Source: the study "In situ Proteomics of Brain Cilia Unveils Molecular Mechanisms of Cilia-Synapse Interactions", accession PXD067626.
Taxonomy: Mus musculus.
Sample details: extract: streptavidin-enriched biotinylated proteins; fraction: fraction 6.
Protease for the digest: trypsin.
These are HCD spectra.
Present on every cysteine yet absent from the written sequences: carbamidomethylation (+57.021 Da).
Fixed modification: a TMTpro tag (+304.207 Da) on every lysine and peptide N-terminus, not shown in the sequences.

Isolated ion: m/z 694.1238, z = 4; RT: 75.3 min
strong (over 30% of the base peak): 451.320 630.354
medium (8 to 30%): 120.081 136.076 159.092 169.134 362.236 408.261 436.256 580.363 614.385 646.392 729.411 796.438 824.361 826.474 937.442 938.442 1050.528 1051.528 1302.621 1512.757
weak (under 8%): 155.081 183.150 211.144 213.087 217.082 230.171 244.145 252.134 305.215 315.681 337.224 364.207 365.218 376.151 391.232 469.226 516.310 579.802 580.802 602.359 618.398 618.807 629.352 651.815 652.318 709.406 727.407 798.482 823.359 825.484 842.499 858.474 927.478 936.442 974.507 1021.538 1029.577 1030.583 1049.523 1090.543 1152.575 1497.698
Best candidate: GPGNPVPGPLAPLPDYMSEEK
Match confidence: confident
Mods: only the fixed ones
Chemical formula: C113[13C]14H199N25[15N]4O37S
Monoisotopic mass: 2772.4653 Da
Precursor error: +0.3 ppm
Matched intensity: 60%
Bond coverage: 13 of 20
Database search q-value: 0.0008
From protein: Pre-mRNA-processing-splicing factor 8 (Prpf8, Q99PV0)
Residues: 9-29
Observed mass: 2772.466 Da
Residues the ladder does not order: P2-G3, P7-A11, P12-L13, P14-D15
Fragment matches:
mz,ion
451.32,y1
580.36,y2
709.41,y3
796.44,y4
927.48,y5
1090.54,y6
1302.62,y8
651.82,y8^2+
1512.76,y10
974.51,y15^2+
362.24,b1
516.31,b3
630.35,b4
727.41,b5
826.47,b6
602.36,a4
798.48,a6
155.08,int PG
183.15,int PL-28
211.14,int PL
213.09,int PD
217.08,int SE
252.13,int PGP
365.22,int PGPL
376.15,int PDY
436.26,int PGPLA
136.08,Y immonium
305.22,tag ion
652.32,y8^2+ M+1